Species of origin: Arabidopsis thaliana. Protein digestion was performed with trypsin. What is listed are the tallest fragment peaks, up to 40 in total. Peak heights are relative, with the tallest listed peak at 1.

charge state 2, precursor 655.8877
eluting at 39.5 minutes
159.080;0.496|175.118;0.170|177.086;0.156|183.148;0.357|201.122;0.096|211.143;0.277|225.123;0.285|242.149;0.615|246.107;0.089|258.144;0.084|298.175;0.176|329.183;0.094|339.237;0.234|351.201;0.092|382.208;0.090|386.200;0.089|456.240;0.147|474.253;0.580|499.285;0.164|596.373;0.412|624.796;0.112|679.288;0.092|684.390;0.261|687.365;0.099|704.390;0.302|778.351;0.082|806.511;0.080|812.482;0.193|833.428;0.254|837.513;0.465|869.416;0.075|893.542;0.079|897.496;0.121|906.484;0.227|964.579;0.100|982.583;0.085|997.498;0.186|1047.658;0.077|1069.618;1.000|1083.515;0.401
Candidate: IQSAVKPIPLSAS, probability 0.99
Formula: C59H103N15O18
Monoisotopic mass: 1309.7606 Da
Error: +0.2 ppm
Cleavages seen: 7 of 12
Precursor neutral mass: 1309.761 Da
Residues whose order the peaks leave open: I1-Q2, A4-V5, P7-I8, P9-L10, A12-S13
Fragment assignments: 1069.618 -> y11, 242.149 -> b2, 474.253 -> y5, 837.513 -> b8, 183.148 -> PI-28 internal, 225.123 -> b2-17, 211.143 -> PI internal, 684.390 -> y7, 339.237 -> KPI internal, 812.482 -> y8, 298.175 -> PLS internal, 499.285 -> b5, 177.086 -> y2, 456.240 -> y5-18, 964.579 -> y10-18, 201.122 -> LS internal, 329.183 -> b3, 382.208 -> b4-18, 246.107 -> y3-18, 386.200 -> QSAV internal, 982.583 -> y10, 258.144 -> SAV internal, 893.542 -> y9-18, 1047.658 -> b10